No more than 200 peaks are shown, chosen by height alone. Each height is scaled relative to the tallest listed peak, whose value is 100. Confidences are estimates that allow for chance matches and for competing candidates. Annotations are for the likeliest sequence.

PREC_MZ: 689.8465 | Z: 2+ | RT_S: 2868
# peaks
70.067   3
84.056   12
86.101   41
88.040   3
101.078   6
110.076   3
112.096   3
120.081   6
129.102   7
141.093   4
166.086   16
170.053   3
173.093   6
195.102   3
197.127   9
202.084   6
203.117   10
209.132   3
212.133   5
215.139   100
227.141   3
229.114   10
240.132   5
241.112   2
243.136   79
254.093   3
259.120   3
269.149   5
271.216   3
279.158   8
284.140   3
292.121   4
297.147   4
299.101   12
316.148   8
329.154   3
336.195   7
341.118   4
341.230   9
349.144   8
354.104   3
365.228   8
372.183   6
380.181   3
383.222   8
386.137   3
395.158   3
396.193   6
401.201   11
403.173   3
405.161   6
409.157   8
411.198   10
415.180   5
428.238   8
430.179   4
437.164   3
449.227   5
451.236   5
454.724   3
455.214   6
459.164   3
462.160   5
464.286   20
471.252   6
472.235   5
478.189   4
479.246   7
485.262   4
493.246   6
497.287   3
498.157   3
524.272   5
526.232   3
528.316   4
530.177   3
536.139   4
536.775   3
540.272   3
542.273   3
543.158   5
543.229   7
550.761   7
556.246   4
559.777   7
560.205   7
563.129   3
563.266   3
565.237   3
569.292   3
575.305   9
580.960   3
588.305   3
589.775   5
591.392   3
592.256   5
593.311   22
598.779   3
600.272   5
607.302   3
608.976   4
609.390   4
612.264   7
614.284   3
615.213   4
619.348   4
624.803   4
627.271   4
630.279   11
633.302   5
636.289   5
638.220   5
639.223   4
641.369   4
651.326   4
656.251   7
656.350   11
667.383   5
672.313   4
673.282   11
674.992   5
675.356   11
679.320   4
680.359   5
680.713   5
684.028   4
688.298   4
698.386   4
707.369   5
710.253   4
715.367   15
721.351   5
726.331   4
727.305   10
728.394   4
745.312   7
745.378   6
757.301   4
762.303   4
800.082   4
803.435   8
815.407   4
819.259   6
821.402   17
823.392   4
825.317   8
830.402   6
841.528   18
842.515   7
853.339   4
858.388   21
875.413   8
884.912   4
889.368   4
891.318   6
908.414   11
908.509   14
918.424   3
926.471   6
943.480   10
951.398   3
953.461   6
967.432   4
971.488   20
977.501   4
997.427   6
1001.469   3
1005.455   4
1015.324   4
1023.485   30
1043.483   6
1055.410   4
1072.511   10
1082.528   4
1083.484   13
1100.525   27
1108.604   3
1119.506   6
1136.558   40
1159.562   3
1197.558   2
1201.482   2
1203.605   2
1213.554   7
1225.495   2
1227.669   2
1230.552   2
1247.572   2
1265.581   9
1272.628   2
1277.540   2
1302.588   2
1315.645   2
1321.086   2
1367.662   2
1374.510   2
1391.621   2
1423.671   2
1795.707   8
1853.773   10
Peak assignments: 166.086 -> y1 +F; 336.195 -> y3 +GL; 464.286 -> y4 +K; 707.369 -> y6 +NE; 821.402 -> y7 +N; 454.724 -> y8++ +S; 1023.485 -> y9 +D; 1136.558 -> y10 +L; 1265.581 -> y11 +E; 633.302 -> y11++; 243.136 -> b2 +LE; 471.252 -> b4 +LD; 672.313 -> b6 +SN; 1043.483 -> b9 +NEK; 1100.525 -> b10 +G; 550.761 -> b10++; 607.302 -> b11++ +L; 1005.455 -> y9-H2O; 559.777 -> y10-H2O++; 1247.572 -> y11-H2O; 540.272 -> b5-H2O; 1082.528 -> b10-H2O; 1083.484 -> b10-NH3; 215.139 -> a2; 316.148 -> int LDS; 88.040 -> immonium D; 120.081 -> immonium F
Ranked matches:
- LELDSNNEKGLF (0.99)
PTMs: none | Formula: C60H95N15O22 | Mass error: +0.6 ppm | Cleavages seen: 10 of 11 | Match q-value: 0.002 | Residues whose order the peaks leave open: N7-E8

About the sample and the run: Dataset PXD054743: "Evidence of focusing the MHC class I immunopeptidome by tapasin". Source species: Homo sapiens. The sample: strain: LCL 721.220; material: B-lymphoblast cell line; genotype: HLA-B*44:05 with tapasin; extract: MHC class I immunoaffinity purified peptides, acid eluted; fraction: 1. Undigested sample; no protease applied. Measurements were performed with TripleTOF 5600 as the instrument.